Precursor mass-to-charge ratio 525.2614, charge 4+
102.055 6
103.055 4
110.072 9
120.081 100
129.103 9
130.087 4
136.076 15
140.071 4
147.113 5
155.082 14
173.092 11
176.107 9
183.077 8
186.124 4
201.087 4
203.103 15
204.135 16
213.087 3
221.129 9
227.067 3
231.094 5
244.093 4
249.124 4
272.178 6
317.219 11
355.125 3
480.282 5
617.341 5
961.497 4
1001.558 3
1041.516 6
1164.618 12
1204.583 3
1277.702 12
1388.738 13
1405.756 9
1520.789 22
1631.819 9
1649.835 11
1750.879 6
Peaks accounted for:
| m/z | ion |
|---|---|
| 147.113 | y1 +K |
| 204.135 | y2 +G |
| 317.219 | y3 +L |
| 480.282 | y4 +Y |
| 617.341 | y5 +H |
| 1001.558 | y8 +RID |
| 1164.618 | y9 +Y |
| 1277.702 | y10 +I |
| 1405.756 | y11 +Q |
| 1520.789 | y12 +D |
| 1649.835 | y13 +E |
| 1750.879 | y14 +T |
| 201.087 | b2 +EA |
| 129.103 | y1-H2O |
| 130.087 | y1-NH3 |
| 186.124 | y2-H2O |
| 1388.738 | y11-NH3 |
| 1631.819 | y13-H2O |
| 183.077 | b2-H2O |
| 102.055 | a1 |
| 173.092 | a2 |
| 221.129 | internal FT-CO |
| 244.093 | internal DQ |
| 249.124 | internal FT |
| 110.072 | H immonium |
| 120.081 | F immonium |
| 136.076 | Y immonium |
Best candidate: EAFTEDQIYRIDHYLGK
Est. probability: 0.99
Elemental formula: C95H140N24O30 | Share of listed intensity explained: 80% | Organism: Bacillus subtilis | Order taken from the database: E1-A2, R10-D12

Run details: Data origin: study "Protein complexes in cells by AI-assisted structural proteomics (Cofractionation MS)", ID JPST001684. The sample was taken from Bacillus subtilis subsp. subtilis str. 168. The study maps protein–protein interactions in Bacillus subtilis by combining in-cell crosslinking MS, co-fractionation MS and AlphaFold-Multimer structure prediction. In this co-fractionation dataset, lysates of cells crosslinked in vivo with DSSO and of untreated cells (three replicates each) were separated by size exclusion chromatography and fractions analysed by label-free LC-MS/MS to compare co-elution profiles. Sample details: strain: 168. The protein sample was treated with trypsin for digestion. Recorded on Q Exactive.